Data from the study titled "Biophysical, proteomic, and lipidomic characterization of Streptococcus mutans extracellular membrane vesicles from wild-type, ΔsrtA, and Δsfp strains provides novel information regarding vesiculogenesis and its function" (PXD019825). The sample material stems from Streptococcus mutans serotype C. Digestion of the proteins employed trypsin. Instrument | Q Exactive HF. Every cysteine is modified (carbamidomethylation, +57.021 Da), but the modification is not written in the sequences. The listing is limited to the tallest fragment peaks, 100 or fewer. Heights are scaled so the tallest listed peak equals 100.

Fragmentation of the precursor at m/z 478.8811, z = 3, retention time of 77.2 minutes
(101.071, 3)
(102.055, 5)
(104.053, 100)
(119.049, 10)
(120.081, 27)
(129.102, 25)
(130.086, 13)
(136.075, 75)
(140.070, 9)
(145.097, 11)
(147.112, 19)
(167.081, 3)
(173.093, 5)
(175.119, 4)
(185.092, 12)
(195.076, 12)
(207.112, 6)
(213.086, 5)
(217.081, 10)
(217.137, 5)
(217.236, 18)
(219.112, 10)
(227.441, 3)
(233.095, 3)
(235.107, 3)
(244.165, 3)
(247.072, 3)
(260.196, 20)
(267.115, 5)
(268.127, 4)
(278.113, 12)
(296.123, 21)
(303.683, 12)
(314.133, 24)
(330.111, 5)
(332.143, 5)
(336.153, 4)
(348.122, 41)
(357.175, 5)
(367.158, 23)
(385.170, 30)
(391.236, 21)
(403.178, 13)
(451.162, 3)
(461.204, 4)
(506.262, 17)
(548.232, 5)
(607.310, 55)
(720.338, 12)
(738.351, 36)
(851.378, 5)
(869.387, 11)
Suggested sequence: ETTAYMMTDMLK
Probability correct: 99%
Chemical formula: C60H99N13O21S3 | Monoisotopic mass: 1433.6241 Da | Precursor error: -1.8 ppm | Order not shown by the fragments: E1-T3
What each peak is: 102.06 a1 | 104.05 M immonium | 129.10 y1-H2O | 130.09 y1-NH3 | 136.08 Y immonium | 145.10 int. TA-CO | 147.11 y1 | 173.09 int. TA | 207.11 int. AY-CO | 213.09 b2-H2O | 217.08 int. TD | 233.10 int. MT | 235.11 int. AY | 247.07 int. DM | 260.20 y2 | 314.13 b3-H2O | 330.11 int. MTD-H2O | 332.14 b3 | 336.15 int. TAY | 348.12 int. MTD | 385.17 b4-H2O | 391.24 y3 | 403.18 b4 | 461.20 int. TDML | 506.26 y4 | 548.23 b5-H2O | 607.31 y5 | 720.34 y6-H2O | 738.35 y6 | 851.38 y7-H2O | 869.39 y7